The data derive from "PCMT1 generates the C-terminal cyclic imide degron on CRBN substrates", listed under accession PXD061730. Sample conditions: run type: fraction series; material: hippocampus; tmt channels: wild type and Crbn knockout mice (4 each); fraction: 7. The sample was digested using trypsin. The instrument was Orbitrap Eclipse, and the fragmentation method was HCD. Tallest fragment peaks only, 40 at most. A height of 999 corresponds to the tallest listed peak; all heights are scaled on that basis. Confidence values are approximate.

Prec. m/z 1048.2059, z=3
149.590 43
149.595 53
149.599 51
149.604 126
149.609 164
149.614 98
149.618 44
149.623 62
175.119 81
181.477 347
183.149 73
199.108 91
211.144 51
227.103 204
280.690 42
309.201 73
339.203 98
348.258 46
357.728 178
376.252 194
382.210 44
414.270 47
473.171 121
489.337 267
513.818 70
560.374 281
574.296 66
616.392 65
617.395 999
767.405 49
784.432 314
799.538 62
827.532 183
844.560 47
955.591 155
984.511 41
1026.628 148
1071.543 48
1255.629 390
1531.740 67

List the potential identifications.
(tmtpro)-ALAGPLQAIPEMDFEPSSAEPLGNVER, 98%

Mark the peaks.
y1+ at 175.119 | internal-PL-CO at 183.149 | internal-PE-CO at 199.108 | internal-PL at 211.144 | internal-PE at 227.103 | internal-PLQ at 339.203 | a1+ at 348.258 | b1+ at 376.252 | internal-PLGN at 382.210 | internal-PEMD at 473.171 | b2+ at 489.337 | b3+ at 560.374 | y5+ at 574.296 | b4+ at 617.395 | y7-NH3+ at 767.405 | y7+ at 784.432 | a6+ at 799.538 | b6+ at 827.532 | b7+ at 955.591 | y9+ at 984.511 | b8+ at 1026.628 | y10+ at 1071.543 | y12+ at 1255.629 | y14+ at 1531.740